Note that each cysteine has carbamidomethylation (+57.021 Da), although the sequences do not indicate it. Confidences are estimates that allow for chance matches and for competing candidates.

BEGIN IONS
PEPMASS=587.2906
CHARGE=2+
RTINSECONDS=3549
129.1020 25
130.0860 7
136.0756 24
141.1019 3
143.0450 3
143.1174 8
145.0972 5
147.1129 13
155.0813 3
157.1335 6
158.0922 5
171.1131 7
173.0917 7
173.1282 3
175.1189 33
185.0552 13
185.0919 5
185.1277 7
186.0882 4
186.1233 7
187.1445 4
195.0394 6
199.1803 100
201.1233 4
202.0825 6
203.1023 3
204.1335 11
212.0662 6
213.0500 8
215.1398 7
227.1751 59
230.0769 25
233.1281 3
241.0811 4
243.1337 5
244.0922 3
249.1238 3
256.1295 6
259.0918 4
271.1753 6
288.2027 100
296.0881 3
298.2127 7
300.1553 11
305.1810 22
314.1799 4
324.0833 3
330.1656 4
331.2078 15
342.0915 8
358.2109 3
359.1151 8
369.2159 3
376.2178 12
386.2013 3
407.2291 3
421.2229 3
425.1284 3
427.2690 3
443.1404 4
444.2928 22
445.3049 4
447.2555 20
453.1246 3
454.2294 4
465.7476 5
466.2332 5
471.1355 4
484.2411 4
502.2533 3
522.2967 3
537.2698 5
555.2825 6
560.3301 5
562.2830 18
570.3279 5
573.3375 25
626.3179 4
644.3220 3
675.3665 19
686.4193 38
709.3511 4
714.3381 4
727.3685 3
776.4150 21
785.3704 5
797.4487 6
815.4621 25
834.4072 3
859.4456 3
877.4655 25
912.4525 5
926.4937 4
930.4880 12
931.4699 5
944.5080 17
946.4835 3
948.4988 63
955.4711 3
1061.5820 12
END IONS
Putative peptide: DNEELELGVR
How sure: 99%
Other possibilities: nothing close
Elemental formula: C48H80N14O20
Monoisotopic mass: 1172.5673 Da
Backbone bonds with an ion: 7 of 9
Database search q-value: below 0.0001
Protein: Transcriptional regulator, IclR family (Rmet_1205, Q1LP35)
Residues: 199-208
Neutral mass: 1172.567 Da
Residues the ladder does not order: D1-N2, G8-V9
Ion assignments: y6 686.4193, y1 175.1189, b2 230.0769, y5 573.3375, y7 815.4621, y4 444.2928, y8 944.5080, y3 331.2078, internal ELG 300.1553, b3-17 342.0915, b2-17 213.0500, b2-18 212.0662, y7-18 797.4487, a2 202.0825, y1-17 158.0922, y8-18 926.4937, b4-17 471.1355, y3-17 314.1799, y4-17 427.2690
Likely interfering peptide: ILATTLDAATGK, 2+, precursor 587.84. Ions: y1 147.1129, y2 204.1335, b2 227.1751, b3 298.2127, y3 305.1810, y4 376.2178, y5 447.2555, y6 562.2830, y7 675.3665, y8 776.4150, y9 877.4655, y10 948.4988, y11 1061.5820

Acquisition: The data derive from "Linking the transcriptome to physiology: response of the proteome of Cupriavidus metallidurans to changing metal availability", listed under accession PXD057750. Species of origin: Cupriavidus metallidurans CH34. Sample details: medium: Tris-buffered mineral salt medium with sodium gluconate. Digestion: trypsin. MS2 spectra: HCD, acquired on Orbitrap Exploris 480.